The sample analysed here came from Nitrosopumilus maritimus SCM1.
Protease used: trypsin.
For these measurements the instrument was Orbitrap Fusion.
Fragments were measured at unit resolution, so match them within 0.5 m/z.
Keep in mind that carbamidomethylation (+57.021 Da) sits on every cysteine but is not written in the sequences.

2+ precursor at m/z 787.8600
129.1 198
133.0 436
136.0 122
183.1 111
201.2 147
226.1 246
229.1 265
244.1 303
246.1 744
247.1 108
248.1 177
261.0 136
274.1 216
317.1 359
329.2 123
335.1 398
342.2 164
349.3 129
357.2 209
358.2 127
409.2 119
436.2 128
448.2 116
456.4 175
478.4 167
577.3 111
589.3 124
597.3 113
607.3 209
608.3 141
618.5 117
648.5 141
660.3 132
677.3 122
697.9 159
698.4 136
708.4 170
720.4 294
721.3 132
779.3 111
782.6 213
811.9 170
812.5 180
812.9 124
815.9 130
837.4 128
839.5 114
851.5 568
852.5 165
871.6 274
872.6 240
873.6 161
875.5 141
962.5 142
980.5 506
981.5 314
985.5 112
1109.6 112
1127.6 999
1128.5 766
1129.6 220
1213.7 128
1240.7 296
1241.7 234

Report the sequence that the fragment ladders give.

The precursor at m/z 787.8600 with charge 2+ has a neutral mass of 1573.705 Da.

From a start of water plus a proton (19.018), the y ions read from the C-terminal end:
y2 248.1: +229.1 = a mass that would fit D + N, or K/Q + T
y3 349.3: +101.2 = T
y4 478.4: +129.1 = E
y5 607.3: +128.9 = E
y6 720.4: +113.1 = L/I
y7 851.5: +131.1 = M
y8 980.5: +129.0 = E
y9 1127.6: +147.1 = F
y10 1240.7: +113.1 = L/I
Going from the last y ion to the whole peptide (MH+): 334.0 = a gap, left open

We read the b series from the N-terminus, starting from a proton (1.007):
b 335.1: +334.1 = a gap, left open
b 448.2: +113.1 = L/I

Reading, N- to C-terminus: [334.1]LFEMLEET[229.1] (unresolved stretches are given as masses). Mass does not tell L from I, so L stands for either.

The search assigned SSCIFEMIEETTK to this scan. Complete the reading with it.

SSC[+57.0215] accounts for the 334.1 gap (calc. 334.095).
TK accounts for the 229.1 gap (calc. 229.143).
The whole peptide comes to 1573.700 Da, against 1573.705 measured.

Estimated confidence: secure, 99%
Annotated peaks: 248.1 is y2 | 349.3 is y3 | 478.4 is y4 | 607.3 is y5 | 720.4 is y6 | 851.5 is y7 | 980.5 is y8 | 1127.6 is y9 | 1240.7 is y10 | 335.1 is b3 | 448.2 is b4 | 129.1 is y1-H2O | 589.3 is y5-H2O | 962.5 is y8-H2O | 317.1 is b3-H2O | 577.3 is b5-H2O | 837.4 is b7-H2O | 721.3 is y6 isotope | 852.5 is y7 isotope | 981.5 is y8 isotope | 1128.5 is y9 isotope | 1241.7 is y10 isotope